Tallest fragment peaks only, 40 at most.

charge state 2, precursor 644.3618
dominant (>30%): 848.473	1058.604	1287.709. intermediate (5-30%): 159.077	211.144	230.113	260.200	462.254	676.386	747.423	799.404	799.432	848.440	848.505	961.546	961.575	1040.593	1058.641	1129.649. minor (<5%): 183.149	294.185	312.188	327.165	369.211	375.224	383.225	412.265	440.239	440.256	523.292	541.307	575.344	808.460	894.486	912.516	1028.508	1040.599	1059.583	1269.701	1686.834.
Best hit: TGAPLTATISDIK (0.99)
Molecular formula: C56H98N14O20 | Matched intensity: 77% | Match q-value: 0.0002 | From protein: CUB domain-containing protein (D915_003906, A0A4E0RZV1) | Protein's organism: Fasciola hepatica | Residues the ladder does not order: T1-G2, I12-K13
Fragment annotation: 260.200 = y2, 375.224 = y3, 462.254 = y4, 575.344 = y5, 676.386 = y6, 747.423 = y7, 848.473 = y8, 961.546 = y9, 1058.604 = y10, 1129.649 = y11, 159.077 = b2, 230.113 = b3, 327.165 = b4, 440.256 = b5, 541.307 = b6, 1028.508 = b11, 1040.599 = y10-H2O, 523.292 = b6-H2O, 808.460 = b9-H2O, 1287.709 = p, 183.149 = internal PL-CO, 211.144 = internal PL, 383.225 = internal APLT

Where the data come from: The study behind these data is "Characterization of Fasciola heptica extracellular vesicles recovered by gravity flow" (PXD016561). Taxonomy: Fasciola hepatica. Conditions of this sample: material: extracellular vesicles from excretory-secretory products; time: adult stage, 5 h culture; extract: gravity flow dialysis isolation. Enzyme used for proteolysis: trypsin.